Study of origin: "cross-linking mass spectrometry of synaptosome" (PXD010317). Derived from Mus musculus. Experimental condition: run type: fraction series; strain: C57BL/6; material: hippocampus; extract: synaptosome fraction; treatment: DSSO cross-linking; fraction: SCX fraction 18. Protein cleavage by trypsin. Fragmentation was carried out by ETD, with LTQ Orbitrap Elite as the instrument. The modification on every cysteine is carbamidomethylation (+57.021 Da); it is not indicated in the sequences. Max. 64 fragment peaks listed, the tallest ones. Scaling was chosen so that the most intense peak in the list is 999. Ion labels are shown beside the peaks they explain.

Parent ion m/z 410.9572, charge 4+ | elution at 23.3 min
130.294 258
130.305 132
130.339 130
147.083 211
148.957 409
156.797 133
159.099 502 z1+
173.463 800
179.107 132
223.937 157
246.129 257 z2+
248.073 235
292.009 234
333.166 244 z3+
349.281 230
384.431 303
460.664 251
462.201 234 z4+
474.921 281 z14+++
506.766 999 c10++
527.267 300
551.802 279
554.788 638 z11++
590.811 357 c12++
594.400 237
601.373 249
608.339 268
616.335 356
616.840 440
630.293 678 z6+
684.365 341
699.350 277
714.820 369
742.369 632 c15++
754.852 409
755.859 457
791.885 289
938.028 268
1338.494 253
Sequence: DSGTRRPPGAAPESSR
Confidence: probable
PTMs: none
Chemical formula: C65H109N25O25
Explained intensity: 36%
Bonds covered: 7 of 15
Taxon: Mus musculus
Order not fixed by the main ion series: D1-S2, G3-R5, R6-A10, A11-P12